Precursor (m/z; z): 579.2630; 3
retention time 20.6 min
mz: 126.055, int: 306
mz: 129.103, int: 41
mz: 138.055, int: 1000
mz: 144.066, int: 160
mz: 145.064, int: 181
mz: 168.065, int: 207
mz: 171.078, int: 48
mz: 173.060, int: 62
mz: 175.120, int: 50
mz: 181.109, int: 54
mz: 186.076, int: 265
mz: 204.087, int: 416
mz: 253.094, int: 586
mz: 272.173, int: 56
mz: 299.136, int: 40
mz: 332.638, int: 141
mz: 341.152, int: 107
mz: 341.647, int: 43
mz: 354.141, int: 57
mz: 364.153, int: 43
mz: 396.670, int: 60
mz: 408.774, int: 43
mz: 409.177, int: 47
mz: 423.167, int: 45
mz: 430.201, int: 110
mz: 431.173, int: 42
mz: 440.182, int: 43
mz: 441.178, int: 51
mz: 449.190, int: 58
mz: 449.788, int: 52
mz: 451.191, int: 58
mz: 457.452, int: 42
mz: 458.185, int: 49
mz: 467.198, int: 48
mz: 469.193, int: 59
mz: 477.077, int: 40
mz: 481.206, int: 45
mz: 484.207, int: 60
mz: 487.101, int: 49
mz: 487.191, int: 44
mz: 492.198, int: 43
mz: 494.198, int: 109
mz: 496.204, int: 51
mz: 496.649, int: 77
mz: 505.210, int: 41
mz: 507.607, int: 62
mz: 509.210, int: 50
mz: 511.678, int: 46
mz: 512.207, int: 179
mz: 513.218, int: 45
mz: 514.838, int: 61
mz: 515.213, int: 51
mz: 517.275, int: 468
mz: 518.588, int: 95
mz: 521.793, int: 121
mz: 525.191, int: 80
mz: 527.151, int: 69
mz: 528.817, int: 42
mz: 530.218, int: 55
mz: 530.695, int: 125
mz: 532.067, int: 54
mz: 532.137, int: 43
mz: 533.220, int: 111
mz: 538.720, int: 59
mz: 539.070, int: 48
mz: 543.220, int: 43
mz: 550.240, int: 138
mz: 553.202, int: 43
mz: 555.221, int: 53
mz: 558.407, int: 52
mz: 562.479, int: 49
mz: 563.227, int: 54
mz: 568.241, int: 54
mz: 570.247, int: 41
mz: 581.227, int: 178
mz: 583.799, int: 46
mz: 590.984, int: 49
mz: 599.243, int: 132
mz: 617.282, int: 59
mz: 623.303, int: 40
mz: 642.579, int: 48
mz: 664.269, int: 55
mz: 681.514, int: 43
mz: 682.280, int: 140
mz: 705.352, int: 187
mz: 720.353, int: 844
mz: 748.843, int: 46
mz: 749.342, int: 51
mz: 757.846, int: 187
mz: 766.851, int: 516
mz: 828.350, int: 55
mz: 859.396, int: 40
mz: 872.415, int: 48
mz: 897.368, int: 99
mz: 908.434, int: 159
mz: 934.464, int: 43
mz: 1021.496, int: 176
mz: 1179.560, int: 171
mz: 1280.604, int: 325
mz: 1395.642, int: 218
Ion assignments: [(175.120, "y1 +R"), (517.275, "y5"), (705.352, "y7 +ST"), (934.464, "y9 +TQ"), (1021.496, "y10 +S"), (1179.560, "y12 +SA"), (1280.604, "y13 +T"), (1395.642, "y14 +D"), (253.094, "b2 +HD"), (354.141, "b3 +T"), (441.178, "b4 +S"), (512.207, "b5 +A"), (599.243, "b6 +S"), (828.350, "b8 +TQ"), (423.167, "b4-18"), (494.198, "b5-18"), (581.227, "b6-18"), (682.280, "b7-18"), (341.647, "b7-18^2"), (897.368, "b9-18"), (449.190, "b9-18^2"), (138.055, "HexNAc fragment oxonium"), (144.066, "HexNAc fragment oxonium"), (168.065, "HexNAc-2H2O oxonium"), (186.076, "HexNAc-H2O oxonium"), (204.087, "HexNAc oxonium"), (766.851, "Y0^2")]
Suggested sequence: HDTSASTQSTPASSR plus O-linked sugar of composition HexNAc1 (+203.079 Da), site not determined - fairly high
Precursor neutral mass: 1734.767 Da

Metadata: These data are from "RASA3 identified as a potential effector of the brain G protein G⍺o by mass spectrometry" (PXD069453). The specimen is from Mus musculus. Recorded for this sample: material: whole brain lysate immunoprecipitate; treatment: anti-Gαo IP, GTPγS; dose: 100 µM nucleotide; extract: gel plug in-gel tryptic digest. For digestion, trypsin was used. Mass spectrometer: Q Exactive Plus. Fragmentation method: HCD.